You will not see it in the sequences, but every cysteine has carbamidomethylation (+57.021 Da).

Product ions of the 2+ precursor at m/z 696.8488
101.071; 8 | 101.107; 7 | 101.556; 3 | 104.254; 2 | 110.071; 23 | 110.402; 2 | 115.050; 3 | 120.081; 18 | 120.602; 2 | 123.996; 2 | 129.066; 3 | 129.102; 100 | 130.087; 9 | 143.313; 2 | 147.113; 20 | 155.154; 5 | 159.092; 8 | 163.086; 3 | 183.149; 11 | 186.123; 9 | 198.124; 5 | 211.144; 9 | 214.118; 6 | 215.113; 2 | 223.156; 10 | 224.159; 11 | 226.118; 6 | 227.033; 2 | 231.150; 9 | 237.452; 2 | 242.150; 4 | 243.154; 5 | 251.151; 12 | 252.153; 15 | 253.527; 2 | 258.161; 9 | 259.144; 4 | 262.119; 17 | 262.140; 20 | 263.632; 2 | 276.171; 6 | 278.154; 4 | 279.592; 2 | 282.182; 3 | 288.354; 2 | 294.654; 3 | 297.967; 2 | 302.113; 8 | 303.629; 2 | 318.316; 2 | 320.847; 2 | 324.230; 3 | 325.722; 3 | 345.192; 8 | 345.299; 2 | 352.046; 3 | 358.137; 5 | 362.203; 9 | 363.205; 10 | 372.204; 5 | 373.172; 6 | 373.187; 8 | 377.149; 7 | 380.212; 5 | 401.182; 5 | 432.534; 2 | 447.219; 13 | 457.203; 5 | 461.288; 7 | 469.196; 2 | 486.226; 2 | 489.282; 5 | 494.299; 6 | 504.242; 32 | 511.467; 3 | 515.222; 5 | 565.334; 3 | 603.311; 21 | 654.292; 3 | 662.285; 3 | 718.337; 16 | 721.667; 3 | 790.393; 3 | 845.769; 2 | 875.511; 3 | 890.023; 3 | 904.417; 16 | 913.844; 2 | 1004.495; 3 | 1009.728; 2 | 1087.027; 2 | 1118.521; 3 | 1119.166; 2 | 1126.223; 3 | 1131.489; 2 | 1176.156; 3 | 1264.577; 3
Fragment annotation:
y1 147.113
y2 262.140
y4 447.219
y5 504.242
y6 603.311
y7 718.337
y8 904.417
b2 276.171
b4 489.282
b6 790.393
y1-H2O 129.102
y1-NH3 130.087
y3-NH3 373.172
y5-H2O 486.226
b2-H2O 258.161
b2-NH3 259.144
b3-H2O 372.204
b3-NH3 373.187
a1 101.107
a4 461.288
internal-VGG 214.118
internal-GGQD 358.137
internal-VWD 401.182
internal-NVWD 515.222
Imm-Q 101.071
Imm-F 120.081
Imm-W 159.092
Suggested sequence: KFNVWDVGGQDK (prob. 99%)
Chemical formula: C63H93N17O19; Monoisotopic mass: 1391.6834 Da; Bond coverage: 8 of 11; Protein match: ADP-ribosylation factor 6 (ARF6, P62330); Stretches of unproven order: K1-F2, N3-V4, G9-Q10

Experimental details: Species: Homo sapiens. Acquired with HCD fragmentation.